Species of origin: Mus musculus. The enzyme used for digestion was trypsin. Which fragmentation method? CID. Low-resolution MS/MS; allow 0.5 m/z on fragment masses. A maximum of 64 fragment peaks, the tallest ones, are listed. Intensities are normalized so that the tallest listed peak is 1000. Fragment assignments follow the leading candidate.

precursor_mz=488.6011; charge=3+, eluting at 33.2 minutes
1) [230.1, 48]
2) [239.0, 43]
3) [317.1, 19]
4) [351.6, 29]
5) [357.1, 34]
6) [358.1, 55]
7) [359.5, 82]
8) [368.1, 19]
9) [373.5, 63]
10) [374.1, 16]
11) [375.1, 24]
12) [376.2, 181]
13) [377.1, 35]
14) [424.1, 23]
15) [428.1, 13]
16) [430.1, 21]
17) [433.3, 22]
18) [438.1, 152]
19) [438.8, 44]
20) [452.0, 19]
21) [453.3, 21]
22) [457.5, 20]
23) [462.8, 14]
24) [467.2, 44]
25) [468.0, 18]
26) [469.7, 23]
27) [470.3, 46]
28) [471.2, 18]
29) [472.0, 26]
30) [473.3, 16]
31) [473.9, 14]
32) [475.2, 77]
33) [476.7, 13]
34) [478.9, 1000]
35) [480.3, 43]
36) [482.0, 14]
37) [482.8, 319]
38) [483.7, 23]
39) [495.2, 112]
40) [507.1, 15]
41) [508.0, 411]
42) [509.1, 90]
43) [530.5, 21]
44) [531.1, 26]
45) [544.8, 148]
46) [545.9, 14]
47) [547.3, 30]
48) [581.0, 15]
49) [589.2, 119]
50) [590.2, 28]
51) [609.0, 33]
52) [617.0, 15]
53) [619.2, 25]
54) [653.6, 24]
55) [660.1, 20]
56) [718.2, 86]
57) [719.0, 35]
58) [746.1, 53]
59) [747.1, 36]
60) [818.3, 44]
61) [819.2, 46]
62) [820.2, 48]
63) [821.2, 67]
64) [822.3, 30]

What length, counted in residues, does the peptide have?
Length: 8 residues.

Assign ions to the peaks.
{"376.2": "y1 +K(+229.16)", "475.2": "y2 +V", "589.2": "y3 +N", "718.2": "y4 +E", "359.5": "y4++", "478.9": "y6++ +TH", "508.0": "b2 +(+229.16)-YD", "746.1": "b4 +TH", "438.1": "b5++ +E", "495.2": "b6++ +N", "544.8": "b7++ +V", "482.8": "prec-H2O+++", "377.1": "y1 iso1", "509.1": "b2 iso1", "590.2": "y3 iso1", "719.0": "y4 iso1"}

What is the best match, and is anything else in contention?
(+229.16)-YDTHENVK(+229.16), secure

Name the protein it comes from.
Rab-like protein 2A (Rabl2, E9Q9D5), residues 16 to 23.

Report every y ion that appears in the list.
y1, y2, y3, y4 and y6.

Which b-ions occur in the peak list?
b2, b4, b5, b6 and b7.

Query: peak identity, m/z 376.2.
The peak at m/z 376.2 comes from y1, that is, the last residue (K), charge 1+.